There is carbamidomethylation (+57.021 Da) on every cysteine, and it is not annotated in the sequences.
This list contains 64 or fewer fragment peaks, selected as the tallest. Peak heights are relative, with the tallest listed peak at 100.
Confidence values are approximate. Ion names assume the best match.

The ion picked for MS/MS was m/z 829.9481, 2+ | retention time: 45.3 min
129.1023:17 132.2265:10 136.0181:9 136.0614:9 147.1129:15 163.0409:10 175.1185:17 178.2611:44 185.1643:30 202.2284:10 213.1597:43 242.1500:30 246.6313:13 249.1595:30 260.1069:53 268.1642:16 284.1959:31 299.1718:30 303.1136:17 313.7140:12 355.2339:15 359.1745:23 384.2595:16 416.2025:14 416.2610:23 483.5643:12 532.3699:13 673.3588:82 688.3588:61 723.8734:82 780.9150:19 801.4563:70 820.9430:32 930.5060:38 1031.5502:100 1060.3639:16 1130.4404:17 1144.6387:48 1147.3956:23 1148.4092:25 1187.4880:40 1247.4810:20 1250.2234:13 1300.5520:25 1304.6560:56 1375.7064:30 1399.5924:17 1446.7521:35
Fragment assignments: 175.1185 is y_1, 416.2610 is y_3, 673.3588 is y_6, 801.4563 is y_7, 930.5060 is y_8, 1031.5502 is y_9, 1144.6387 is y_10, 1304.6560 is y_11, 1375.7064 is y_12, 688.3588 is y_12^2, 1446.7521 is y_13, 723.8734 is y_13^2, 213.1597 is b_2, 284.1959 is b_3, 355.2339 is b_4, 185.1643 is a_2, 820.9430 is precursor-H2O^2, 242.1500 is internal-QL, 303.1136 is internal-AAC
Top candidate: VLAACLTEKGAEQLR - confident, 99%
Mods: only the fixed ones; Molecular formula: C70H123N21O23S; Calculated mass: 1657.8821 Da; Precursor error: -0.3 ppm; Bonds covered: 10 of 14; Observed mass: 1657.882 Da; Stretches of unproven order: V1-L2, G10-E12, Q13-L14

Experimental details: Organism(s): Mus musculus. The study profiles the protein composition of 80S monosomes purified from nine adult mouse tissues to look for tissue-specific ribosome heterogeneity. It also profiles testes at 1, 2, 3 and 4 weeks after birth to follow ribosome composition during testis development. Sample details: material: liver; time: adult; extract: 80S ribosome (monosome) proteins. Cleavage enzyme: trypsin. Fragmentation: HCD; instrument: Orbitrap Fusion Lumos.